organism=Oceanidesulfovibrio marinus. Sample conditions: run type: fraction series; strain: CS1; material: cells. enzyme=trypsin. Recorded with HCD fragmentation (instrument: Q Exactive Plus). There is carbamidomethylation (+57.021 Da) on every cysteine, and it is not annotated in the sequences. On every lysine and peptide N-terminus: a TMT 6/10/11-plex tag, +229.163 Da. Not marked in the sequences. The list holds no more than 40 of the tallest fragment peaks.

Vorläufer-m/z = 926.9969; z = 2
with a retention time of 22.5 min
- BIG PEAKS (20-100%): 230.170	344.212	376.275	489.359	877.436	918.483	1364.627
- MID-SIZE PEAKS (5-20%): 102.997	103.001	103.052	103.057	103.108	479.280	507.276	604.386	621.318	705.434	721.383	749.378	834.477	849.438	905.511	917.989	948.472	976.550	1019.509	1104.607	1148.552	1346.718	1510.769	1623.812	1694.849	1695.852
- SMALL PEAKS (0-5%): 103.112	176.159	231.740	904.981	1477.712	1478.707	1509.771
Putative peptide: NYNQQAAETDLK
Confidence: very high
Formula: C74[13C]8H131N19[15N]2O27; Monoisotopic mass: 1851.9732 Da; Mass error: +3.2 ppm; Intensity explained: 85%; Backbone bonds with an ion: 11 of 11; Protein: Hydantoinase/oxoprolinase family protein (DQK91_07340, A0A6P1ZMB1); Location: 487-498; Neutral mass: 1851.979 Da; Order not fixed by the main ion series: none
Assigned peaks:
- intact tag, 230.17
- b(1), 344.21
- y(1), 376.28
- a(2), 479.28
- y(2), 489.36
- b(2), 507.28
- y(3), 604.39
- b(3), 621.32
- y(4), 705.43
- a(4), 721.38
- b(4), 749.38
- y(5), 834.48
- a(5), 849.44
- b(5), 877.44
- y(6), 905.51
- parent-H2O++, 917.99
- parent-NH3++, 918.48
- b(6), 948.47
- y(7), 976.55
- b(7), 1019.51
- y(8), 1104.61
- b(8), 1148.55
- y(10), 1346.72
- b(10), 1364.63
- b(11), 1477.71
- b(11) 13C, 1478.71
- y(11), 1509.77
- y(11) 13C, 1510.77